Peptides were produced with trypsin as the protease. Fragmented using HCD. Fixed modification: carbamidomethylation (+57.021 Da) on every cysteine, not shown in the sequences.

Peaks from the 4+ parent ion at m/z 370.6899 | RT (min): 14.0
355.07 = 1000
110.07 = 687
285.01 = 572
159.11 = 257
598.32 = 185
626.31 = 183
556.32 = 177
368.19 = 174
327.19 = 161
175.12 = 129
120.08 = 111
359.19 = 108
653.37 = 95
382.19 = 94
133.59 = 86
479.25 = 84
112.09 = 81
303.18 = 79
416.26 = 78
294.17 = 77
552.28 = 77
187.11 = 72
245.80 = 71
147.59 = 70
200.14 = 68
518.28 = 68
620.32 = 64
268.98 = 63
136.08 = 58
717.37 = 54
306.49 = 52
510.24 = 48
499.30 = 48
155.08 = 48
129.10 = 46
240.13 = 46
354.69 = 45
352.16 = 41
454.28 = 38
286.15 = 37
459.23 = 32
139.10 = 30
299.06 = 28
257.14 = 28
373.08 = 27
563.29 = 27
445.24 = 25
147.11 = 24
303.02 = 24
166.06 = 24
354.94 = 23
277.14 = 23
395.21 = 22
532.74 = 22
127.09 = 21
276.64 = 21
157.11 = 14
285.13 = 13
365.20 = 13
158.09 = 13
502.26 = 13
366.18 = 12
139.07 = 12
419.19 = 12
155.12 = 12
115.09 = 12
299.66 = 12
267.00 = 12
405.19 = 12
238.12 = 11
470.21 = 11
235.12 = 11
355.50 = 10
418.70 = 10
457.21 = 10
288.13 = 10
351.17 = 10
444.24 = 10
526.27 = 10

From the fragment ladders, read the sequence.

The neutral mass calculated from the precursor m/z 370.6899 and charge 4+ is 1478.730 Da.

y ladder from the C-terminus, baseline water + proton = 19.018:
y1 175.12: +156.10 = R
y2 303.18: +128.06 = Q
y3 416.26: +113.08 = L/I
y4 563.29: +147.03 = M(+15.99)
y5 620.32: +57.03 = G
y6 717.37: +97.05 = P
Interval from the last y ion to the full peptide (MH+): 762.37 = an unread stretch

b series, N-terminal residue first, counted from a proton (1.007):
b2 294.17: +293.16 = tentatively H + R, order unknown
b3 365.20: +71.03 = A
b4 479.25: +114.05 = N
b5 626.31: +147.06 = F

Joining the ladders at b 626.31 and y 717.37: 137.07 = H

Putting the steps together: [293.16 Da]ANFHPGM(+15.99)LQR. This is not a full sequence. L stands for leucine or isoleucine, which have the same mass.

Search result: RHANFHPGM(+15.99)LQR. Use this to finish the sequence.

293.16: RH, 293.160 by calculation
Peptide mass: 1478.731 Da (calculated).

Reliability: 99%
Fragment annotation:
imm H 110.07
a5 598.32
b5 626.31
y5-CH4SO 556.32
y6-CH4SO²⁺ 327.19
y1 175.12
imm F 120.08
y6²⁺ 359.19
y6-CH4SO 653.37
b6²⁺ 382.19
b4 479.25
imm R-NH3 112.09
y2 303.18
y3 416.26
b2 294.17
b2²⁺ 147.59
y5 620.32
y6 717.37
b8³⁺ 306.49
y4-CH4SO 499.30
b4²⁺ 240.13
p-CH4SO⁴⁺ 354.69
y2-NH3 286.15
b8²⁺ 459.23
y4 563.29
p-CH4SO⁴⁺ iso1 354.94
b2-NH3 277.14
b9²⁺ 532.74
y1-H2O 157.11
b3 365.20
y1-NH3 158.09
b2-NH3²⁺ 139.07
internal HANF 470.21
b9³⁺ 355.50